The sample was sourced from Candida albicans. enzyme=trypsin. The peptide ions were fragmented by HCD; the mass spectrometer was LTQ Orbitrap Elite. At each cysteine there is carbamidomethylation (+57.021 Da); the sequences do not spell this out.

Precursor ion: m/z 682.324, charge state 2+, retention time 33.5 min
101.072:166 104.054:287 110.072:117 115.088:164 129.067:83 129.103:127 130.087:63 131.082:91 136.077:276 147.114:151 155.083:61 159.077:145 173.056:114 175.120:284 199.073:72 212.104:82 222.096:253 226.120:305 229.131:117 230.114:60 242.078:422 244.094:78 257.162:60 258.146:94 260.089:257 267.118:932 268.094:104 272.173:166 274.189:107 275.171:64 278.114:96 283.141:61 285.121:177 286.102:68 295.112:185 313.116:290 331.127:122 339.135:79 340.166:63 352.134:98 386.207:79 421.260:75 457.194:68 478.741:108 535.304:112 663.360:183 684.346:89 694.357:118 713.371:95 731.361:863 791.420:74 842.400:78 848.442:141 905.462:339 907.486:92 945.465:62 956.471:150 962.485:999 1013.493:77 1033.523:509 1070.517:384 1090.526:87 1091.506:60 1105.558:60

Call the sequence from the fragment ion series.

Precursor neutral mass is 1362.633 Da (m/z 682.324, charge state 2+).

y series from the C-terminal end, starting value H2O + H+ (19.018):
y1 175.120: +156.102 = R
y2 274.189: +99.069 = V
y3 421.260: +147.071 = F
y4 535.304: +114.044 = N
y5 663.360: +128.056 = Q
y6 791.420: +128.060 = Q
y7 848.442: +57.022 = G
y8 905.462: +57.020 = G
y9 962.485: +57.023 = G
y10 1033.523: +71.038 = A
Gap from the last y ion to MH+: 330.12 = an open gap

b-ion series, N-terminus onward, starting at 1.007 (a proton):
b2 173.056: +172.049 = maybe D + G; order not shown
b3 260.089: +87.033 = S
b4 331.127: +71.038 = A

Together the steps give (172.049 Da)SAAGGGQQNFVR, with each open stretch written as its mass.

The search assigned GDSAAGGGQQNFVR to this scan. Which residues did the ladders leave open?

Gap 172.049 -> GD (172.048)
Peptide mass: 1362.628 Da (calculated).

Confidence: confident
Peak assignments:
* 962.485 = y9
* 1033.523 = y10
* 242.078 = b3-H2O
* 905.462 = y8
* 313.116 = b4-H2O
* 175.120 = y1
* 260.089 = b3
* 663.360 = y5
* 101.072 = imm Q
* 848.442 = y7
* 331.127 = b4
* 173.056 = b2
* 535.304 = y4
* 274.189 = y2
* 212.104 = internal-SAA-H2O
* 421.260 = y3
* 791.420 = y6
* 945.465 = y9-NH3
* 257.162 = y2-NH3
* 230.114 = internal-SAA
Looks chimeric with: MYGGPQPTEEQK (2+), giving y1 147.114, y2 275.171, b2 295.112, b3 352.134, y6 731.361, y8 956.471, y9 1013.493, y10 1070.517